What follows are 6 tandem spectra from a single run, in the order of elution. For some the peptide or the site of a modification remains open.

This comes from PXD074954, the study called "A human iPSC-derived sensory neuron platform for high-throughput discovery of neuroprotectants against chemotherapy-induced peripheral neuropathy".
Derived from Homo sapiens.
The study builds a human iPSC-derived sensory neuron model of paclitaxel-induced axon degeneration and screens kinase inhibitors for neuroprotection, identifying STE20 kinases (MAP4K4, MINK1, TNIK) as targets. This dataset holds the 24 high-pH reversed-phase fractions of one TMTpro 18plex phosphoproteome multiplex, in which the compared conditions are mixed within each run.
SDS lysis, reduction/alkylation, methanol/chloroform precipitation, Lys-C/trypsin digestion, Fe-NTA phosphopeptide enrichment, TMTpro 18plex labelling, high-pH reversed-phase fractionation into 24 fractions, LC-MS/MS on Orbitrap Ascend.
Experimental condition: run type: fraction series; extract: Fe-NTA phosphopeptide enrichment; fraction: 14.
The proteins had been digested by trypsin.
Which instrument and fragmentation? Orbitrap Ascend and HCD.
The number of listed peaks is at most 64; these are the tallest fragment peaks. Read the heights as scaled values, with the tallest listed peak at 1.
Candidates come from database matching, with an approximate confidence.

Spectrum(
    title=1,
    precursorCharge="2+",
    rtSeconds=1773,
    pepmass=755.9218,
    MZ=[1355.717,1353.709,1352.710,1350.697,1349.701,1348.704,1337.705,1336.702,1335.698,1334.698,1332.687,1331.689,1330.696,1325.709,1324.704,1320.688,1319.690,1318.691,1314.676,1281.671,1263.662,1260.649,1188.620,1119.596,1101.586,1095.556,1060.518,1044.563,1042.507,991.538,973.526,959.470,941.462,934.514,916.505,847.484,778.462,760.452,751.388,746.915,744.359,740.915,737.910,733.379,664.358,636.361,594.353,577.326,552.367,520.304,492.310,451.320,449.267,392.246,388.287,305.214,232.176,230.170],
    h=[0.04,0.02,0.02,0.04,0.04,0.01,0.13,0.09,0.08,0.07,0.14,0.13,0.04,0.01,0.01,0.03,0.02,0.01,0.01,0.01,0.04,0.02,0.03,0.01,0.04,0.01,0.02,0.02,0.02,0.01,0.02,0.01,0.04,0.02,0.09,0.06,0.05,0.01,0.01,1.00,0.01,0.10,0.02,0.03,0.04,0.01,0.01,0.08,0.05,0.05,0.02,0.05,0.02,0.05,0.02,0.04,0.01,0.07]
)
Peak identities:
451.320 → y1
552.367 → y2
778.462 → y4
847.484 → y5
934.514 → y6
991.538 → y7
1119.596 → y9
392.246 → b1
449.267 → b2
520.304 → b3
577.326 → b4
664.358 → b5
733.379 → b6
959.470 → b8
1060.518 → b9
760.452 → y4-H2O
916.505 → y6-H2O
973.526 → y7-H2O
1044.563 → y8-H2O
1101.586 → y9-H2O
941.462 → b8-H2O
1042.507 → b9-H2O
492.310 → a3
636.361 → a5
746.915 → parent-H2O++
305.214 → cleaved tag
Candidates: {"[+304.2071]-SGAGSS[-18.0106]PETK[+304.2071]": 0.80, "[+304.2071]-SGAGSSPE[-18.0106]TK[+304.2071]": 0.05}
Positional isomers that this scan does not fully resolve.
Protein: Serine/arginine repetitive matrix protein 2 (SRRM2, Q9UQ35)

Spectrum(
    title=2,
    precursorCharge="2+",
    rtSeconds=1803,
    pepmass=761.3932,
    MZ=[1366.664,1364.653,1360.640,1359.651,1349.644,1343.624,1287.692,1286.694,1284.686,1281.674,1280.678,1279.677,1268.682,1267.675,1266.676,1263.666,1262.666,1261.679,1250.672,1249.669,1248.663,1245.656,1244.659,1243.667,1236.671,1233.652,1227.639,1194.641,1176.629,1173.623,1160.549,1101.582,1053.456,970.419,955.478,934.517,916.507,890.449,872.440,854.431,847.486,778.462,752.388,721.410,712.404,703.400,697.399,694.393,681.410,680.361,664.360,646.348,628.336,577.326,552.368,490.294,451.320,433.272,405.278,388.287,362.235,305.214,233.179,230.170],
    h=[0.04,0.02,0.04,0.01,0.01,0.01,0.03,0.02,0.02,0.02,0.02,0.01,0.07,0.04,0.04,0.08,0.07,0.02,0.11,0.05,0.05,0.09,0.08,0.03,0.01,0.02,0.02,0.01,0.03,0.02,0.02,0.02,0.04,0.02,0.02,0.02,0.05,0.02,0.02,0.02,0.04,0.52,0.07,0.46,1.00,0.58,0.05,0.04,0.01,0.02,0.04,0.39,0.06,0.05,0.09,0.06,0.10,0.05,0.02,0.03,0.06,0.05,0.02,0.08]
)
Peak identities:
451.320 → y1
552.368 → y2
681.410 → y3
778.462 → y4
1160.549 → y8
362.235 → b1
433.272 → b2
490.294 → b3
577.326 → b4
970.419 → b7
847.486 → y5-H3PO4
934.517 → y6-H3PO4
646.348 → b5-H3PO4
872.440 → b7-H3PO4
1053.456 → b8-H2O
405.278 → a2
712.404 → parent-H3PO4++
752.388 → parent-H2O++
305.214 → cleaved tag
Candidates: {"[+304.2071]-GAGSS[+79.9663]PETK[+304.2071]": 0.99}
Molecular formula: C49[13C]14H107N12[15N]4O24P | Calculated monoisotopic mass: 1520.7733 Da | Protein: Serine/arginine repetitive matrix protein 2 (SRRM2, Q9UQ35)

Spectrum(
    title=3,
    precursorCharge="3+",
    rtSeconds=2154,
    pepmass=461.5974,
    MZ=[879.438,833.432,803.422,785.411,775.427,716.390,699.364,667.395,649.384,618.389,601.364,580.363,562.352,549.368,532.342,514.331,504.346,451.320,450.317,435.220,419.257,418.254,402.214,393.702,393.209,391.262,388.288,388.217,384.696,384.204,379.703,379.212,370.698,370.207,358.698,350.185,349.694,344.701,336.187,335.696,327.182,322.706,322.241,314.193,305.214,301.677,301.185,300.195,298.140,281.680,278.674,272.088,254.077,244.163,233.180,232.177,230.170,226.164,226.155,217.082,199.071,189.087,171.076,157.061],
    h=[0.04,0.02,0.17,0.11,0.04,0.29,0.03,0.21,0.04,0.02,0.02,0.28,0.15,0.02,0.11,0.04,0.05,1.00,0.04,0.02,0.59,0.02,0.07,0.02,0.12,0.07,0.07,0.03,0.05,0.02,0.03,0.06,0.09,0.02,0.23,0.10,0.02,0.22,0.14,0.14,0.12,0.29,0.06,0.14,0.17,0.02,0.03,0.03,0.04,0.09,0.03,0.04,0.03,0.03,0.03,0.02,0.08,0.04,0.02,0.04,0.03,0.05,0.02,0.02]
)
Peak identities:
451.320 → y1
226.164 → y1++
580.363 → y2
667.395 → y3
419.257 → b1
532.342 → b2
601.364 → b3
716.390 → b4
803.422 → b5
562.352 → y2-H2O
281.680 → y2-H2O++
649.384 → y3-H2O
833.432 → y5-H2O
514.331 → b2-H2O
699.364 → b4-NH3
785.411 → b5-H2O
391.262 → a1
504.346 → a2
775.427 → a5
189.087 → int SE-CO
199.071 → int SE-H2O
217.082 → int SE
254.077 → int S[-18.0106]DS-H2O
272.088 → int S[-18.0106]DS
298.140 → int LS[-18.0106]D
305.214 → cleaved tag
Candidates: {"[+304.2071]-NLS[-18.0106]DSEK[+304.2071]": 0.90}
Molecular formula: C47[13C]14H101N11[15N]4O20 | Calculated monoisotopic mass: 1381.7698 Da | Protein: Transcription factor A, mitochondrial (TFAM, Q00059)

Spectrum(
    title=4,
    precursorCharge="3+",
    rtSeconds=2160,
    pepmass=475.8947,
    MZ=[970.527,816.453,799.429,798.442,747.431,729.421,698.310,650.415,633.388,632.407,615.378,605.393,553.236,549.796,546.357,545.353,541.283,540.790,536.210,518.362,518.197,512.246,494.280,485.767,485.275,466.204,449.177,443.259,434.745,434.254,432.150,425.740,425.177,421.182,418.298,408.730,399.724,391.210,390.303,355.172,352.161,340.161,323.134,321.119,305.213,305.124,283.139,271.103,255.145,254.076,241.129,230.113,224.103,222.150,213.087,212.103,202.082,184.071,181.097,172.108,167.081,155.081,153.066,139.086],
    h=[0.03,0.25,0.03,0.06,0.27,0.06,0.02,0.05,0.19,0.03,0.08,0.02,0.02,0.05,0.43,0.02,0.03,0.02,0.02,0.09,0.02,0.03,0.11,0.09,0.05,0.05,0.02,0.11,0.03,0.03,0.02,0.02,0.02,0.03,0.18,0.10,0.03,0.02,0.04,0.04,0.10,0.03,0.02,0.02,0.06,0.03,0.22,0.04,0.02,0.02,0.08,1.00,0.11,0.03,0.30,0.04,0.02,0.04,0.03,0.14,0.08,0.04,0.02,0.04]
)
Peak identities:
230.113 → y2
512.246 → y5
418.298 → b1
546.357 → b3
633.388 → b4
747.431 → b5
212.103 → y2-H2O
213.087 → y2-NH3
340.161 → y3-H2O
615.378 → b4-H2O
729.421 → b5-H2O
816.453 → b6-H3PO4
970.527 → b8-H3PO4
390.303 → a1
518.362 → a3
605.393 → a4
155.081 → int PG
184.071 → int SN-H2O
202.082 → int SN
283.139 → int PGQ
305.213 → cleaved tag
Candidates: {"[+304.2071]-LGASNS[+79.9663]PGQPN": 0.99}
Molecular formula: C50[13C]7H94N15[15N]2O23P | Calculated monoisotopic mass: 1424.6622 Da | Protein: RNA-binding protein 25 (RBM25, P49756)

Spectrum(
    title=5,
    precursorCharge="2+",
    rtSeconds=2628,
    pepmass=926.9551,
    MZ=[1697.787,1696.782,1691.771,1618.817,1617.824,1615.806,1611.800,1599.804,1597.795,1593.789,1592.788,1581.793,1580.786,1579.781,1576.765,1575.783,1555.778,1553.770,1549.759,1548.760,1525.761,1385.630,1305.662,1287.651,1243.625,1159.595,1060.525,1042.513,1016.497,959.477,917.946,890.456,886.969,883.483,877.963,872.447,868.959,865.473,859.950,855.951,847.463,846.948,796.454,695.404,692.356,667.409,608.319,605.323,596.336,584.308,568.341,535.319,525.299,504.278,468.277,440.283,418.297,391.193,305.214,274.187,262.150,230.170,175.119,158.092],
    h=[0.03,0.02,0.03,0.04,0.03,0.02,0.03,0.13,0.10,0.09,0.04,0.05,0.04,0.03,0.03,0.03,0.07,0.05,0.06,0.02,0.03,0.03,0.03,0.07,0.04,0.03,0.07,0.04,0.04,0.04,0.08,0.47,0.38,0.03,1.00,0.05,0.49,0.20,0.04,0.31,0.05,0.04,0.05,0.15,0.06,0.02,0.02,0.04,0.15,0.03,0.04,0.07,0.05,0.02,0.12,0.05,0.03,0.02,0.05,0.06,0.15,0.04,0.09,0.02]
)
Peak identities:
175.119 → y1
262.150 → y2
391.193 → y3
504.278 → y4
605.323 → y5
692.356 → y6
890.456 → y8
1385.630 → y13
468.277 → b1
525.299 → b2
596.336 → b3
695.404 → b4
796.454 → b5
158.092 → y1-NH3
872.447 → y8-H2O
959.477 → y9-H3PO4
1060.525 → y10-H3PO4
1159.595 → y11-H3PO4
1287.651 → y13-H3PO4
865.473 → b6-H3PO4
440.283 → a1
568.341 → a3
667.409 → a4
877.963 → parent-H3PO4++
917.946 → parent-H2O++
305.214 → cleaved tag
Candidates: {"[+304.2071]-YGAVTS[+79.9663]PTSTLESR": 0.95}
Molecular formula: C70[13C]7H127N18[15N]2O30P | Calculated monoisotopic mass: 1851.8940 Da | Protein: Protein TANC2 (TANC2, Q9HCD6)

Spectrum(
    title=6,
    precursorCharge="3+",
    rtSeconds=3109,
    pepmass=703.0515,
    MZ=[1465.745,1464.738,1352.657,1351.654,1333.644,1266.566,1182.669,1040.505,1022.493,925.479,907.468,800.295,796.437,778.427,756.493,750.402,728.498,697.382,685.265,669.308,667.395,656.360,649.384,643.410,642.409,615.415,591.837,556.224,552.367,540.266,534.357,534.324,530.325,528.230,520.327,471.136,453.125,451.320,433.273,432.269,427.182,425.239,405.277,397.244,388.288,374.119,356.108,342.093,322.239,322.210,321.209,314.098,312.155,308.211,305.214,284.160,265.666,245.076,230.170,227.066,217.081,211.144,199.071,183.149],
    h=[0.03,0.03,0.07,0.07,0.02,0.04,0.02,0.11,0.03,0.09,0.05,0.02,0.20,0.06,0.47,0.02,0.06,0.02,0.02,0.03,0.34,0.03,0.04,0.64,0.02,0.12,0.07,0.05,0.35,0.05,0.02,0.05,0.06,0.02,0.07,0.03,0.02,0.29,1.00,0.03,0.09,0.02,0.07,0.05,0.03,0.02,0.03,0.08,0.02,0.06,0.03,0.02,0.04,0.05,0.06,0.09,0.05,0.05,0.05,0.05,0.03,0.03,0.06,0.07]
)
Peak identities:
451.320 → y1
552.367 → y2
667.395 → y3
796.437 → y4
925.479 → y5
1040.505 → y6
1351.654 → y9
1464.738 → y10
433.273 → b1
530.325 → b2
643.410 → b3
756.493 → b4
1182.669 → b8
534.357 → y2-H2O
649.384 → y3-H2O
778.427 → y4-H2O
907.468 → y5-H2O
1022.493 → y6-H2O
1333.644 → y9-H2O
405.277 → a1
615.415 → a3
728.498 → a4
697.382 → parent-NH3+++
183.149 → int PL-CO
199.071 → int S[-18.0106]E
211.144 → int PL
217.081 → int DT
227.066 → int ED-H2O
245.076 → int ED
312.155 → int LS[-18.0106]E
314.098 → int S[-18.0106]ED
356.108 → int EDE-H2O
374.119 → int EDE
425.239 → int LLS[-18.0106]E
427.182 → int LS[-18.0106]ED
305.214 → cleaved tag
1352.657 → y9 isotope
1465.745 → y10 isotope
Candidates: {"[+304.2071]-QPLLLS[-18.0106]EDEEDTK[+304.2071]": 0.85}
Molecular formula: C80[13C]14H153N17[15N]4O32 | Calculated monoisotopic mass: 2106.1342 Da